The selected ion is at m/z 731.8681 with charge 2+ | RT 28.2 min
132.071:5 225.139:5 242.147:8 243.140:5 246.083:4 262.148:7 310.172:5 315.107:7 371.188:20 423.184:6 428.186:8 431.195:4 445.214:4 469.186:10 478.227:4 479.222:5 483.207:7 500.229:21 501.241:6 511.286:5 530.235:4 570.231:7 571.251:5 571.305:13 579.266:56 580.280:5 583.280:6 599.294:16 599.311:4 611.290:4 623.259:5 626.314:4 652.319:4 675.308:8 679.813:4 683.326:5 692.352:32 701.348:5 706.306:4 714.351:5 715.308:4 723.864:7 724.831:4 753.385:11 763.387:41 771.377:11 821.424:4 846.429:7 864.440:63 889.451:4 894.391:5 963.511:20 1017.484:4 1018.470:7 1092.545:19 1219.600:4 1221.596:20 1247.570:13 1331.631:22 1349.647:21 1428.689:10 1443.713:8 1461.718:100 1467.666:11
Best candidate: LQEEVTAITTDSR (99%)
Modified residues: none
Error: -6.5 ppm
Intensity explained: 55%
Bonds covered: 10 of 12
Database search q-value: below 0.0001
Order not shown by the fragments: T10-D11, S12-R13
Fragment matches:
mz,ion
242.147,b2
262.148,y2
371.188,b3
478.227,y4
483.207,b4-NH3
500.229,b4
571.305,a5
579.266,y5
599.311,b5
611.290,y11^2+
683.326,b6-NH3
692.352,y6
753.385,b7-H2O
763.387,y7
771.377,b7
846.429,y8-H2O
864.440,y8
963.511,y9
1092.545,y10
1221.596,y11
1331.631,y12-H2O
1349.647,y12

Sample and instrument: Peptides were produced with trypsin as the protease.